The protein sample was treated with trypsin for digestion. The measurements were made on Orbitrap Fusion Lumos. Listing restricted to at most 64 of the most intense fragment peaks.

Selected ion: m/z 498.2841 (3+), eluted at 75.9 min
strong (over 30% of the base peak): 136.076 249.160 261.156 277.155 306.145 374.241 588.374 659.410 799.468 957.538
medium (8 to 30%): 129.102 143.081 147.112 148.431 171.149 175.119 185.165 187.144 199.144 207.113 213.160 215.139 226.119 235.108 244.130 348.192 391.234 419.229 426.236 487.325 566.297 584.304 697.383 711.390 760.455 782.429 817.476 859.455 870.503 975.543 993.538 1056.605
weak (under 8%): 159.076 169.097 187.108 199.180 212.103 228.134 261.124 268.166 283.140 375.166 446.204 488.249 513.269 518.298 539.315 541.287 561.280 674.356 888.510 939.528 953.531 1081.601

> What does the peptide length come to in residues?
Residue count: 15.

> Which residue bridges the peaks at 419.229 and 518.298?
The gap is 99.069, which matches valine (V), residue mass 99.068.

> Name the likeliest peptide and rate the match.
AAYLVSAGTATLINK (99%)

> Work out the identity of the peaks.
mz,ion
129.102,y1-H2O
136.076,Imm-Y
143.081,b2
147.112,y1
159.076,internal SA
169.097,internal VS-H2O
185.165,internal LV-CO
187.108,internal VS
187.144,internal TL-CO
207.113,internal AY-CO
213.160,internal LV
215.139,internal TL
228.134,internal IN
235.108,internal AY
244.130,y2-NH3
249.160,internal YL-CO
261.156,y2
277.155,internal YL
306.145,b3
348.192,internal AYL
374.241,y3
391.234,a4
419.229,b4
487.325,y4
518.298,b5
588.374,y5
659.410,y6
760.455,y7
799.468,y8-H2O
817.476,y8
870.503,y9-H2O
888.510,y9
957.538,y10-H2O
975.543,y10
1056.605,y11-H2O

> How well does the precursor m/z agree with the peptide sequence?
The calculated m/z equals 498.2838; accordingly, the error equals +0.5 ppm.

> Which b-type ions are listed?
b2, b3, b4 and b5.

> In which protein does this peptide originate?
Phosphotransferase (g.27757, A0A1B6F4G1, Cuerna arida), residues 409 to 423 (other genes whose proteins hold it: 3).

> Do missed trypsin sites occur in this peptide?
No missed cleavages.